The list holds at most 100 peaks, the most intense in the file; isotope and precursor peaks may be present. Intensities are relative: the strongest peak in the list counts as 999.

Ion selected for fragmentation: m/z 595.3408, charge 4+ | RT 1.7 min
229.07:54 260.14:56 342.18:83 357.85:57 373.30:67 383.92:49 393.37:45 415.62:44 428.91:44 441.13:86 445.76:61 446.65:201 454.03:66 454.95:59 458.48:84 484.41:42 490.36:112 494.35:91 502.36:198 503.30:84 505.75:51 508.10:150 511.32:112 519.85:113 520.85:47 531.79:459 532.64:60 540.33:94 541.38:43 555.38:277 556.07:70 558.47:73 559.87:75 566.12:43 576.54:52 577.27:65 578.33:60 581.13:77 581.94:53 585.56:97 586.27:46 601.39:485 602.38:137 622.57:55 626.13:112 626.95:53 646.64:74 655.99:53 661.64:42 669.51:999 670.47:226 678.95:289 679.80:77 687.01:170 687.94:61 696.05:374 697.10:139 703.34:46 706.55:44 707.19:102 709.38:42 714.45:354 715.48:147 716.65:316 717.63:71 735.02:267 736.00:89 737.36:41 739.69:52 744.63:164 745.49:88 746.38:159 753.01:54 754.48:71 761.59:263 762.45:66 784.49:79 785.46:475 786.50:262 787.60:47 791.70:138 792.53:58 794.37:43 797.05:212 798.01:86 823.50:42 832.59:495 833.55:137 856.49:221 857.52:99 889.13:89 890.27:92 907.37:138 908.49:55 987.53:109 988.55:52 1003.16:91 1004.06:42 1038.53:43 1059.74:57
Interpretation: AAQGIVPKPLDATQMAALVELLK picked at isotope +1 [probable]
Modified residues: none | Formula: C107H185N27O31S | Matched intensity: 38% | Precursor neutral mass: 2377.334 Da (M+1 peak)
Fragment annotation: y2 at 260.14, y3 at 373.30, y4 at 502.36, y5 at 601.39, y6 at 714.45, y7 at 785.46, y8 at 856.49, y9 at 987.53, y9²⁺ at 494.35, b5 at 441.13, b6 at 540.33, b14²⁺ at 696.05, b15²⁺ at 761.59, b16²⁺ at 797.05, b17²⁺ at 832.59, b18²⁺ at 889.13, b20²⁺ at 1003.16, b14-H2O²⁺ at 687.01, y4 M+1 at 503.30, b6 M+1 at 541.38, y5 M+1 at 602.38, y6 M+1 at 715.48, y7 M+1 at 786.50, y8 M+1 at 857.52, y9 M+1 at 988.55

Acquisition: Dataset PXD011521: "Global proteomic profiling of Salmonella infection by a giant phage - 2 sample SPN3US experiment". Enzyme used for proteolysis: trypsin. Source instrument: LTQ Orbitrap Velos. Fragment tolerance: 0.5 m/z.